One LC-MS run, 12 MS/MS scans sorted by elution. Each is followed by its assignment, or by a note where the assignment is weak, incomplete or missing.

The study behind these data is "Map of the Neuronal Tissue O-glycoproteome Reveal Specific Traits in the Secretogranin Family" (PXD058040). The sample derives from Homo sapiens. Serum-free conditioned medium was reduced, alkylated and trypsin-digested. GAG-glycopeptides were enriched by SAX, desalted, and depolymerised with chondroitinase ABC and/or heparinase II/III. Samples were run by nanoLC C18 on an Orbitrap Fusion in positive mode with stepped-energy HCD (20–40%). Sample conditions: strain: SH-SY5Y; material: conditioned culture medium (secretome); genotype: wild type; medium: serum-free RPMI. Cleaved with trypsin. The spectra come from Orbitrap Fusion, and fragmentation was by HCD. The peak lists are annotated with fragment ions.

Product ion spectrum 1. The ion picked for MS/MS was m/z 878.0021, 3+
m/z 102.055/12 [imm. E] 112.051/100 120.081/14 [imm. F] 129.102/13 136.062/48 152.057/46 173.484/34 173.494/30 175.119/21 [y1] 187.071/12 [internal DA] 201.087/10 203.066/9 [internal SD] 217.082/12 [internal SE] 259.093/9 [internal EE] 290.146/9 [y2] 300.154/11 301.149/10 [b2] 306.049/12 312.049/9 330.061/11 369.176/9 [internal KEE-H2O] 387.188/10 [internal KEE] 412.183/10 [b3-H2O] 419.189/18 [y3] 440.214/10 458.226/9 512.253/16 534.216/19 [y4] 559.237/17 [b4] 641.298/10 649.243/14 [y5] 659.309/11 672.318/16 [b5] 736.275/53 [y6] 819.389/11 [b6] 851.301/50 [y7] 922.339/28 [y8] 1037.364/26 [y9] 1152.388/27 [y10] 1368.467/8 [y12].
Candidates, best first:
  [+57.0215]-DKEEIFGSDADSEDDADSDDEDR | 0.55
  DK[+57.0215]EEIFGSDADSEDDADSDDEDR | 0.15
The site of the modification is ambiguous.
Observed mass: 2630.984 Da

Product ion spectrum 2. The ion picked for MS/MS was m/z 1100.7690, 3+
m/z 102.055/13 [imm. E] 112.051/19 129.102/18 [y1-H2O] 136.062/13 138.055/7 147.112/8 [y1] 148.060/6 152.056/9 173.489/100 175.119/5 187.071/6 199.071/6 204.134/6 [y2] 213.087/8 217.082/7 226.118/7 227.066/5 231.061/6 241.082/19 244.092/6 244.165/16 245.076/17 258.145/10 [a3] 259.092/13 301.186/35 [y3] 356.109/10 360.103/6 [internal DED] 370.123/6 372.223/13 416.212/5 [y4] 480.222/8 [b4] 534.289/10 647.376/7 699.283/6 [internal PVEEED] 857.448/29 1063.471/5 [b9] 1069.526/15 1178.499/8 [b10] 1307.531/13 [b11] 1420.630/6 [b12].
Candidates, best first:
  DLGH[+57.0215]PVEEEDELESGDQEDEDDESEDPGK | 0.20
  [+57.0215]-DLGHPVEEEDELESGDQEDEDDESEDPGK | 0.15
The site of the modification is ambiguous.
Observed mass: 3299.285 Da

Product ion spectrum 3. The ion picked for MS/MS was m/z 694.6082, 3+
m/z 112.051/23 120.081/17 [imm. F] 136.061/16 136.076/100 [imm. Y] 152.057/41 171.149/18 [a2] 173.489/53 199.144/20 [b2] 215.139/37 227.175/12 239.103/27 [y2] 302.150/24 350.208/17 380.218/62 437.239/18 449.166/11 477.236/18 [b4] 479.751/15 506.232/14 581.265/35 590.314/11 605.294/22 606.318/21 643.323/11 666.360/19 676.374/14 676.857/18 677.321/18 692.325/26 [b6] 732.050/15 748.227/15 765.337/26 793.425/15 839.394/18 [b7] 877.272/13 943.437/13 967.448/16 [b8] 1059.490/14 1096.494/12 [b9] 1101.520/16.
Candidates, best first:
  VVDYSQFQESDDADEDYG | 0.90
Mass error: +0.3 ppm; Share of listed intensity explained: 30%; Bond coverage: 7 of 17; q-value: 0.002; Observed mass: 2080.803 Da; Order not fixed by the main ion series: D3-Y4, S5-Q6, S10-D16, Y17-G18

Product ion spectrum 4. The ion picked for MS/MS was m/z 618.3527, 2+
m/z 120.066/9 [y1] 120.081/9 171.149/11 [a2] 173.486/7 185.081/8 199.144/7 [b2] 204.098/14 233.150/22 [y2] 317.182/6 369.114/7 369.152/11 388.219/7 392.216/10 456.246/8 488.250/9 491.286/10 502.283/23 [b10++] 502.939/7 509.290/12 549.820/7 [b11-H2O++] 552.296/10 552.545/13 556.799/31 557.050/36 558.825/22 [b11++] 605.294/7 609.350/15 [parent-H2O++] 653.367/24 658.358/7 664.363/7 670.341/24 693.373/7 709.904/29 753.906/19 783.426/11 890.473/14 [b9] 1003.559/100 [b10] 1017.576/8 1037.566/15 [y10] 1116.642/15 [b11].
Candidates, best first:
  VVSVHPGDVLIT | 0.55
Observed mass: 1234.691 Da

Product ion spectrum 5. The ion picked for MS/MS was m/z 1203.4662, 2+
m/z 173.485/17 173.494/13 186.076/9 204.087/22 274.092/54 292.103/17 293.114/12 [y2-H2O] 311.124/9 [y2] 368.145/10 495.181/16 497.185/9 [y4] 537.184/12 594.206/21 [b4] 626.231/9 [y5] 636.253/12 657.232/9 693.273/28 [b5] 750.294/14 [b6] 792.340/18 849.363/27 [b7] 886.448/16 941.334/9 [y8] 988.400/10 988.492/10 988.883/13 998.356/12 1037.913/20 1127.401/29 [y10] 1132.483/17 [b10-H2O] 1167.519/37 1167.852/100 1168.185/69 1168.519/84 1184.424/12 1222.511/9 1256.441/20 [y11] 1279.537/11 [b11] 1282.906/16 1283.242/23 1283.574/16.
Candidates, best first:
  [+57.0215]-DYEEVGVDSVEGEGEEEGEEY | 0.25
  DYEE[+57.0215]VGVDSVEGEGEEEGEEY | 0.10
  DYE[+57.0215]EVGVDSVEGEGEEEGEEY | 0.10
  D[+57.0215]YEEVGVDSVEGEGEEEGEEY | 0.10
The site of the modification is ambiguous.
Observed mass: 2404.918 Da

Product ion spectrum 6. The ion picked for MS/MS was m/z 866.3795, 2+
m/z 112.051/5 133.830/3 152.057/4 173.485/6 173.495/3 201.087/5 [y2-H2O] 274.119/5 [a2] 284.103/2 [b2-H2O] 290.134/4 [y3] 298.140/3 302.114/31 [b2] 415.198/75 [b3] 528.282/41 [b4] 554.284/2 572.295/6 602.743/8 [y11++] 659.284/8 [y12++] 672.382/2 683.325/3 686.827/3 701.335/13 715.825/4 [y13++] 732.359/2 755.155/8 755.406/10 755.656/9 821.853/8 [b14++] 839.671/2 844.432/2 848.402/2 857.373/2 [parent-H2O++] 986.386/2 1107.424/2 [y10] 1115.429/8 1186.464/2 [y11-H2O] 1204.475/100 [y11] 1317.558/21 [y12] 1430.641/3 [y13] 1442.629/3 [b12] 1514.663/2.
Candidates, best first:
  DWILPSDYDHAEAEA | 0.90
Mass error: +1.2 ppm; Share of listed intensity explained: 77%; Bond coverage: 6 of 14; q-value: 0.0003; Observed mass: 1730.744 Da; Order not fixed by the main ion series: D1-W2, S6-E12, A13-E14

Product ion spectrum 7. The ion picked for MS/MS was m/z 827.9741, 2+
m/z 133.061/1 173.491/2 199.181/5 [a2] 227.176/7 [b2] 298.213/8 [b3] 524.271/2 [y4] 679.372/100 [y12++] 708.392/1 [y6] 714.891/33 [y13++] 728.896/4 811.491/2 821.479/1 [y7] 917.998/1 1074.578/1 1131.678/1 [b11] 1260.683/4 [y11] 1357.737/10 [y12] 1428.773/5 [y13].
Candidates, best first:
  IIAPPDQVIALTFEK | 0.90
Mass error: -0.3 ppm; Share of listed intensity explained: 94%; Bond coverage: 6 of 14; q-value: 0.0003; Observed mass: 1653.934 Da; Order not fixed by the main ion series: P5-V8, A10-L11, T12-K15

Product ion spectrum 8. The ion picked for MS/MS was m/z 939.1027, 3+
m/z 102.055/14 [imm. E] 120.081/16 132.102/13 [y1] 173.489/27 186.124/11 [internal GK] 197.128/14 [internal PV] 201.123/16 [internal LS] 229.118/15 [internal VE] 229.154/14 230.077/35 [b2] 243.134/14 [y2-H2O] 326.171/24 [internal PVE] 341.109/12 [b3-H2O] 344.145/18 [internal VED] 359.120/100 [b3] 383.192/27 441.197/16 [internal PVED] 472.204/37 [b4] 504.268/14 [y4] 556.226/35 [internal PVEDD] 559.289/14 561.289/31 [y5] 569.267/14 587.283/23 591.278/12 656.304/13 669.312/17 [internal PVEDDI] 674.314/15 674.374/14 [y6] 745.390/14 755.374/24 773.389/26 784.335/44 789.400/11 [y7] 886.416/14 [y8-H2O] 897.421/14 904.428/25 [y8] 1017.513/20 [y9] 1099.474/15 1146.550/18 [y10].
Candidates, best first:
  [+57.0215]-DGELPVEDDIDLSDVELDDLGKDEL | 0.75
Observed mass: 2814.286 Da

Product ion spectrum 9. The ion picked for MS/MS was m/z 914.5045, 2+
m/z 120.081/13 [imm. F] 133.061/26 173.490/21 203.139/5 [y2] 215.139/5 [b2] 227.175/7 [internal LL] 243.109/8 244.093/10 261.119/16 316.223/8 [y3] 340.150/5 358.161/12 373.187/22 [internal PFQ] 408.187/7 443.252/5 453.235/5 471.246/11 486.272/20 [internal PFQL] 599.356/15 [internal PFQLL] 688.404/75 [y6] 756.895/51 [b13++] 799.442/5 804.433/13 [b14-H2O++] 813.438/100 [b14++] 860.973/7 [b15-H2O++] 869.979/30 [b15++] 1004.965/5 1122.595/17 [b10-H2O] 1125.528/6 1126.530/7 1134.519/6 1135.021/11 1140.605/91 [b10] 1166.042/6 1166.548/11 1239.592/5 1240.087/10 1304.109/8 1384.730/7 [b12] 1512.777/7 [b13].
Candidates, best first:
  TLQALEFHTVPFQLLA | 0.90
Mass error: +0.8 ppm; Share of listed intensity explained: 71%; Bond coverage: 6 of 15; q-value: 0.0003; Observed mass: 1826.994 Da; Order not fixed by the main ion series: T1-L2, Q3-V10, P11-F12

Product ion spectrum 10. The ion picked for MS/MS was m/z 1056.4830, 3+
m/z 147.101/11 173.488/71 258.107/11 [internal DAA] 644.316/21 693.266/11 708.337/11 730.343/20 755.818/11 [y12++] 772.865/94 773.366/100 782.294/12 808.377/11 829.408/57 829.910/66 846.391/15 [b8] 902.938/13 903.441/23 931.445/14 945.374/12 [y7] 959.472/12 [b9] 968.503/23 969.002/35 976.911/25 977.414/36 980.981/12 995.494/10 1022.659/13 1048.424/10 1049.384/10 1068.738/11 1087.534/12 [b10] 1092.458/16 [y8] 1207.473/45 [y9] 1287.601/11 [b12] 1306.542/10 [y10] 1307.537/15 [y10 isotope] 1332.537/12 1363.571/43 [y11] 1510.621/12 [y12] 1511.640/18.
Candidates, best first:
  [+57.0215]-LPGYTDAALQEAQEIFGVDFDYDEFEK | 0.25
  LPGYTD[+57.0215]AALQEAQEIFGVDFDYDEFEK | 0.10
The site of the modification is ambiguous.
Observed mass: 3166.427 Da

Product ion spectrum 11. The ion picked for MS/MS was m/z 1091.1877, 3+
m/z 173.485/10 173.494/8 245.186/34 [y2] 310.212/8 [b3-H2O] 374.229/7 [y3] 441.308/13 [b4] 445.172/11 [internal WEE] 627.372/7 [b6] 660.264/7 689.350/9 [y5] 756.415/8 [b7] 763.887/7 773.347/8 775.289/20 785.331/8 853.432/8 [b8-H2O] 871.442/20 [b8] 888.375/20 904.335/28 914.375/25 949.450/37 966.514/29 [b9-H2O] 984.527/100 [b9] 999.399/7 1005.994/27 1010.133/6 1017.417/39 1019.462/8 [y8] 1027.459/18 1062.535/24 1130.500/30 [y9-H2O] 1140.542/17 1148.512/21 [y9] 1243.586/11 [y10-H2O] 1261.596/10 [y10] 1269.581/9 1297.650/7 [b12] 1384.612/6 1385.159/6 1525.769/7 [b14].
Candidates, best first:
  LTIIGEEDLPSEEVDQELIEDSQWEEIL | 0.90
Mass error: -4.3 ppm; Share of listed intensity explained: 51%; Bond coverage: 13 of 27; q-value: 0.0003; Observed mass: 3270.541 Da; Order not fixed by the main ion series: L1-I4, G5-E6, P10-E12, E13-V14, D15-L18, D21-Q23, W24-E25

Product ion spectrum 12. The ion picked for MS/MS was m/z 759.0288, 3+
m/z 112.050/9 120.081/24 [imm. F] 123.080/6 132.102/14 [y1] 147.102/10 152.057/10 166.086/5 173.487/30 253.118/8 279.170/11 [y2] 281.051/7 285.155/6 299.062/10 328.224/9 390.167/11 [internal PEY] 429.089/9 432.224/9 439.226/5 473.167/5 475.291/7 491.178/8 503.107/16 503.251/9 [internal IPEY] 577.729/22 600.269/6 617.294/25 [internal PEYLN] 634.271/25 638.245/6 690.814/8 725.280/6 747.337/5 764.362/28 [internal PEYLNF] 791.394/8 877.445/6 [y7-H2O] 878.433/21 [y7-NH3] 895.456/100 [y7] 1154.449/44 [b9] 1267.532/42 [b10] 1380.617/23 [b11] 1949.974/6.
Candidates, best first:
  VFIM[+15.9949]DNC[+57.0215]EELIPEYLNFI | 0.90
Mass error: +2.5 ppm; Share of listed intensity explained: 58%; Bond coverage: 5 of 17; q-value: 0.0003; Observed mass: 2274.065 Da; Order not fixed by the main ion series: V1-E9, P12-N16